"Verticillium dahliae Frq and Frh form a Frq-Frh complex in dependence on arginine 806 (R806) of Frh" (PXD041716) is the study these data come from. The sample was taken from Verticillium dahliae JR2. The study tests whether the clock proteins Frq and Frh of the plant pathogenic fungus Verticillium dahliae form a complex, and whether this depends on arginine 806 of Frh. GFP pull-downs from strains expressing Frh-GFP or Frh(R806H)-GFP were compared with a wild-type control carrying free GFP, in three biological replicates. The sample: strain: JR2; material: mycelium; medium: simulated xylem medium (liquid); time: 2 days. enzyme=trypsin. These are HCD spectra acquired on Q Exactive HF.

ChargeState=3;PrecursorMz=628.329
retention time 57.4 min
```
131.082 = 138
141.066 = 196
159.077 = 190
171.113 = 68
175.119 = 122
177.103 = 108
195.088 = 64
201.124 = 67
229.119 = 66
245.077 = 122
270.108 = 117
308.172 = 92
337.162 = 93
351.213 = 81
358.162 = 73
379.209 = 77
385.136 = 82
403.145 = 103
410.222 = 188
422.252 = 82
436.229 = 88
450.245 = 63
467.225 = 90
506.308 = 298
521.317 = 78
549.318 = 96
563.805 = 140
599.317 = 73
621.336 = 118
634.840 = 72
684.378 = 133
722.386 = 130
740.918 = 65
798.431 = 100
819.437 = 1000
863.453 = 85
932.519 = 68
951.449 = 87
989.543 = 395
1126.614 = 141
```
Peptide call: GTEDIVAAHGIPTDFLAR, probability 99%
Modifications: none
Calculated monoisotopic mass: 1881.9585 Da
Cleavages seen: 14 of 17
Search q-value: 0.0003
Order not fixed by the main ion series: G1-T2, F15-A17
Assigned peaks: [(819.44, "y7"), (989.54, "y9"), (506.31, "y4"), (141.07, "b2-H2O"), (159.08, "b2"), (410.22, "y7++"), (563.81, "y10++"), (131.08, "a2"), (684.38, "y13++"), (722.39, "y6"), (245.08, "int(ED)"), (175.12, "y1"), (621.34, "y5"), (270.11, "b3-H2O"), (403.15, "b4"), (798.43, "y15++"), (337.16, "int(AAHG)"), (308.17, "int(HGI)"), (467.23, "b10-H2O++"), (951.45, "b10"), (385.14, "b4-H2O"), (379.21, "int(VAAH)"), (358.16, "int(EDI)"), (599.32, "y11++"), (634.84, "y12++"), (932.52, "y8"), (171.11, "int(VA)"), (201.12, "int(DI-CO)"), (229.12, "int(DI)"), (740.92, "y14++"), (195.09, "int(HG)")]